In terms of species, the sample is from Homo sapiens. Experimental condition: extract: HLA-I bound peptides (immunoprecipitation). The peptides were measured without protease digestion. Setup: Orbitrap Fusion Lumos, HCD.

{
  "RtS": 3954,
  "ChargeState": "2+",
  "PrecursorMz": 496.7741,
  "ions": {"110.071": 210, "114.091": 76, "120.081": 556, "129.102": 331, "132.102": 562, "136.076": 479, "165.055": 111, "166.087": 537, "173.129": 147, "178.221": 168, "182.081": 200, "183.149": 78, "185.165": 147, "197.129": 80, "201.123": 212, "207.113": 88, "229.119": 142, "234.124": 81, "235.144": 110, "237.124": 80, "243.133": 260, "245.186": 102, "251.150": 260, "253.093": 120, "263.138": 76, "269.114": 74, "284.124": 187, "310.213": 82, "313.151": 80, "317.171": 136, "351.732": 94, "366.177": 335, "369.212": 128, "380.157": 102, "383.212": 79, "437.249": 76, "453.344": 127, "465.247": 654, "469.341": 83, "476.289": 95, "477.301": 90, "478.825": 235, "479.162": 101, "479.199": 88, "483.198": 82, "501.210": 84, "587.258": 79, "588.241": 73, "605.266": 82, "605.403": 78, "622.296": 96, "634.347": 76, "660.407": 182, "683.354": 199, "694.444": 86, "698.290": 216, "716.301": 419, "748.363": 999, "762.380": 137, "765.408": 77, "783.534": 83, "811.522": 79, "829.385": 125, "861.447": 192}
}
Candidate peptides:
- IHDVPADLL	0.99
PTMs: none; Formula: C45H73N11O14; Precursor error: -0.2 ppm; Protein match: Histone deacetylase 3 (HDAC3, O15379); Protein's organism: Homo sapiens; Measured neutral mass: 991.534 Da
Matched peaks: 132.102 (y1), 245.186 (y2), 251.150 (b2), 366.177 (b3), 465.247 (b4), 317.171 (b6²⁺), 748.363 (b7), 861.447 (b8), 114.091 (y1-H2O), 437.249 (a4), 284.124 (internal-PAD), 110.071 (imm(H))